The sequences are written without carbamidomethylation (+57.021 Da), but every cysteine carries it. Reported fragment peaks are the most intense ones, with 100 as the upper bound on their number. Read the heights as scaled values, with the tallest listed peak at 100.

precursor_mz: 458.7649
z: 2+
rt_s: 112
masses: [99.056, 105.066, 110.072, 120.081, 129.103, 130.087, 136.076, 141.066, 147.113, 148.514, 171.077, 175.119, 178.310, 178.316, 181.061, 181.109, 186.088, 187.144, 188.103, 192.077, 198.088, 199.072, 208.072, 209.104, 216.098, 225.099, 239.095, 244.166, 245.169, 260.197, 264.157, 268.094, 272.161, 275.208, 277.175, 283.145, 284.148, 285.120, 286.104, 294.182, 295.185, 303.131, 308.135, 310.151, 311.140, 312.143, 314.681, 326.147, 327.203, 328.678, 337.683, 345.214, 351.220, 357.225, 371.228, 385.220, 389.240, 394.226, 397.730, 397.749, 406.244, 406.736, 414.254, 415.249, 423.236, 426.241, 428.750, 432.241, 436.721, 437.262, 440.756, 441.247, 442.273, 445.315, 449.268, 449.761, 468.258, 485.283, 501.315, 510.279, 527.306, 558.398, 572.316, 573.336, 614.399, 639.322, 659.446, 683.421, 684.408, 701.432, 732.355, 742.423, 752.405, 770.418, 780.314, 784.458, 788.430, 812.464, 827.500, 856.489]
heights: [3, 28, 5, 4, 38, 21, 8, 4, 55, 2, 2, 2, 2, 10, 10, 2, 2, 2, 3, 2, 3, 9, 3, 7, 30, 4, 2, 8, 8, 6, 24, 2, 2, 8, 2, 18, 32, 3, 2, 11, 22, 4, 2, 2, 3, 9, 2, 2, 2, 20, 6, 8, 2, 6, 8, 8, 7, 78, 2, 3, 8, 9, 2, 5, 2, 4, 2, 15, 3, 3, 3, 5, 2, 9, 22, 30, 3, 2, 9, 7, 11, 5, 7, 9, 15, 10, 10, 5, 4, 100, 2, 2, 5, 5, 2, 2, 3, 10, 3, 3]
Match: SQSLRPTK
Confidence: 0.99
Modifications: none; Error: +1.6 ppm; Backbone bonds with an ion: 6 of 7; Neutral mass: 915.515 Da
Matched peaks: 701.432 = y6+; 147.113 = y1+; 129.103 = y1-H2O+; 216.098 = b2+; 449.761 = prec-H2O++; 130.087 = y1-NH3+; 614.399 = y5+; 812.464 = y7-NH3+; 406.736 = y7-NH3++; 501.315 = y4+; 199.072 = b2-NH3+; 345.214 = y3+; 406.244 = y7-H2O++; 572.316 = b5+; 357.225 = int(SLR); 683.421 = y6-H2O+; 415.249 = y7++; 752.405 = b7-H2O+; 770.418 = b7+; 303.131 = b3+; 684.408 = y6-NH3+; 285.120 = b3-H2O+; 188.103 = a2+; 198.088 = b2-H2O+; 742.423 = a7+; 286.104 = b3-NH3+; 351.220 = y6++; 327.203 = y3-H2O+; 485.283 = int(QSLR)

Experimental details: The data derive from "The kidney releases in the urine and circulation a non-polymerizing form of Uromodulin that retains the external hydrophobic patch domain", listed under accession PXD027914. Species of origin: Homo sapiens. Experimental condition: method: Orbitrap Fusion Lumos, trypsin digest, EThcD. The protease here was trypsin. The peptide ions were fragmented by HCD.